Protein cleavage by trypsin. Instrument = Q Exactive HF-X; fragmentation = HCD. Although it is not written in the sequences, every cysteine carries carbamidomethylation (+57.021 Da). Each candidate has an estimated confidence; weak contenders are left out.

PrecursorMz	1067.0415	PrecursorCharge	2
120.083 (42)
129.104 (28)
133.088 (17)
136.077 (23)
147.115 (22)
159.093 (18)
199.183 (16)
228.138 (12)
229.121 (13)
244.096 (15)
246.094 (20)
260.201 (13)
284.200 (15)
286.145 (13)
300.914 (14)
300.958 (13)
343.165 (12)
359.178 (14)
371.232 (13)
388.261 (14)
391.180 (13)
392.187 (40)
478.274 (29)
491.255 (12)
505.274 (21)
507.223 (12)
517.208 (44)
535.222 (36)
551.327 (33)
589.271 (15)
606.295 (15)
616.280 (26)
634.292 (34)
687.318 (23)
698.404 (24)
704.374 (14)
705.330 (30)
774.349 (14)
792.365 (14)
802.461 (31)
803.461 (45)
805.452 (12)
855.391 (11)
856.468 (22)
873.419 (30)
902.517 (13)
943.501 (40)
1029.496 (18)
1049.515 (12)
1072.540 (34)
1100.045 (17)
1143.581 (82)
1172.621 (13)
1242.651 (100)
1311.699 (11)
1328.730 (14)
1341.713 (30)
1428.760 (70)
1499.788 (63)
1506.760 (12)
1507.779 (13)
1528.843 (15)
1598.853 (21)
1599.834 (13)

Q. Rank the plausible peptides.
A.
* SGFGGEVASVVAESSAFYQLK - secure, 99%

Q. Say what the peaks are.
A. 120.083 immonium F; 129.104 y1-H2O; 136.077 immonium Y; 147.115 y1; 229.121 int(EV); 244.096 int(GGE); 260.201 y2; 286.145 int(GEV); 343.165 int(GGEV); 371.232 y3-NH3; 388.261 y3; 507.223 a6; 517.208 b6-H2O; 535.222 b6; 551.327 y4; 606.295 a7; 616.280 b7-H2O; 634.292 b7; 687.318 b8-H2O; 705.330 b8; 774.349 b9-H2O; 792.365 b9; 856.468 y7; 873.419 b10-H2O; 943.501 y8; 1072.540 y9; 1143.581 y10; 1242.651 y11; 1341.713 y12; 1428.760 y13; 1499.788 y14; 1598.853 y15

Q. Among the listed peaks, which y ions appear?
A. y1, y2, y3, y4, y7, y8, y9, y10, y11, y12, y13, y14 and y15.

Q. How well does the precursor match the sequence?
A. The calculated m/z comes out at 1067.0286, for an error of +12.1 ppm.

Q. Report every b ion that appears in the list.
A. b6, b7, b8 and b9.